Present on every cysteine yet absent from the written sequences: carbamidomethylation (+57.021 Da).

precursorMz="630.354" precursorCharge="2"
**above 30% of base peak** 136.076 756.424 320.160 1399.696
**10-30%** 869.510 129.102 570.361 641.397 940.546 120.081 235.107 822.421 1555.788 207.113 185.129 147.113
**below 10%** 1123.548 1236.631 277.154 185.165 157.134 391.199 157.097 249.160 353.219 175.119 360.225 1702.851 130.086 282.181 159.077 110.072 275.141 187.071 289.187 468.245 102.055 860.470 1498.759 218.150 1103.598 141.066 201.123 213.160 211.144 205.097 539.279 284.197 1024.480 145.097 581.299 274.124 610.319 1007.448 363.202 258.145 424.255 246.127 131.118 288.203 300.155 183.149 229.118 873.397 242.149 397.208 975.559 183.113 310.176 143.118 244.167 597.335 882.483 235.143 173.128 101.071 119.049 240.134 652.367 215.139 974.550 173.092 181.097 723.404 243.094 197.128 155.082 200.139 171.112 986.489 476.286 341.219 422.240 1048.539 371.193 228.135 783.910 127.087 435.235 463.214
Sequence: GVYALDAPLAAAK, 0.99
Molecular formula: C58H94N14O17 | Calculated mass: 1258.6921 Da | Explained intensity: 60% | Source protein: Alanine--tRNA ligase (aars1, Q1LVL3) | Measured neutral mass: 1258.693 Da | Order not shown by the fragments: G1-V2, P8-L9
Ion assignments:
* 129.102 = a2
* 130.086 = y1-17
* 136.076 = Y immonium
* 147.113 = y1
* 157.097 = b2
* 157.134 = AL-28 internal
* 159.077 = DA-28 internal
* 183.149 = PL-28 internal
* 185.129 = AL internal
* 187.071 = DA internal
* 200.139 = y2-18
* 201.123 = y2-17
* 207.113 = YA-28 internal
* 211.144 = PL internal
* 218.150 = y2
* 229.118 = LD internal
* 235.107 = YA internal
* 282.181 = APL internal
* 289.187 = y3
* 300.155 = ALD internal
* 320.160 = b3
* 353.219 = APLA internal
* 360.225 = y4
* 363.202 = a4
* 371.193 = ALDA internal
* 391.199 = b4
* 397.208 = LDAP internal
* 424.255 = PLAAA internal
* 570.361 = y6
* 641.397 = y7
* 756.424 = y8
* 869.510 = y9
* 940.546 = y10

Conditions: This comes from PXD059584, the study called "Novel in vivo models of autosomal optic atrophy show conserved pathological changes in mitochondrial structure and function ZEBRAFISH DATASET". Source species: Danio rerio. Recorded for this sample: material: larval heads. Enzyme: trypsin. The measurements were made on Q Exactive. Fragment peaks have been charge-reduced to 1+ wherever their charge could be determined.